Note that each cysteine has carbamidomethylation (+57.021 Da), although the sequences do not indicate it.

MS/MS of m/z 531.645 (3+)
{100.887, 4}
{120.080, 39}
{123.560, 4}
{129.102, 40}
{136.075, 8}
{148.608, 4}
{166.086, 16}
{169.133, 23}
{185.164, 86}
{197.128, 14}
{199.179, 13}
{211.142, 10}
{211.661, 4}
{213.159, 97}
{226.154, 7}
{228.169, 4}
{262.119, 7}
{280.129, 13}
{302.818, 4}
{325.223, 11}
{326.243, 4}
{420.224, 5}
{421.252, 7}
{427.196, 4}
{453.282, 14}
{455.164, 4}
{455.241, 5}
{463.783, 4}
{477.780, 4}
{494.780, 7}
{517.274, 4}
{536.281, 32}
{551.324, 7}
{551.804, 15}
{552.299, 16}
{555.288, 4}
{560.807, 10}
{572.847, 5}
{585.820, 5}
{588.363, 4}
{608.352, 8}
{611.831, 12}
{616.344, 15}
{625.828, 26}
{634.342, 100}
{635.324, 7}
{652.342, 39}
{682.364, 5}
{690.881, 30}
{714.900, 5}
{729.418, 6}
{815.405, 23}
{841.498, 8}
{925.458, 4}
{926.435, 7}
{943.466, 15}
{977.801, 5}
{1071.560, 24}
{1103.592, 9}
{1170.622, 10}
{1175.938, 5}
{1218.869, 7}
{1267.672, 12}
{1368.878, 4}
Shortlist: {"VLIPVKQYPKFNF": "almost certain, 99%"}
Modifications: none; Theoretical neutral mass: 1591.9126 Da; Intensity explained: 76%; Neutral mass: 1591.913 Da; Residues the ladder does not order: V1-L2
Peak identities: y10²⁺ at 634.342, b2 at 213.159, a2 at 185.164, y5 at 652.342, immonium F at 120.080, y8²⁺ at 536.281, y11²⁺ at 690.881, y10-NH3²⁺ at 625.828, y8 at 1071.560, y6 at 815.405, int PV-CO at 169.133, y1 at 166.086, int PVKQY at 616.344, y7 at 943.466, int PV at 197.128, int PVKQ at 453.282, y2 at 280.129, y10 at 1267.672, int PVK at 325.223, y9 at 1170.622, int IP at 211.142, immonium Y at 136.075, y2-H2O at 262.119, y7-NH3 at 926.435, y5-NH3 at 635.324, int PK at 226.154, int KQY at 420.224, y9²⁺ at 585.820, y11-NH3²⁺ at 682.364, y3 at 427.196, y4 at 555.288, b3 at 326.243, int VK at 228.169, int KQYP at 517.274

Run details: The sample derives from Homo sapiens. These are HCD spectra.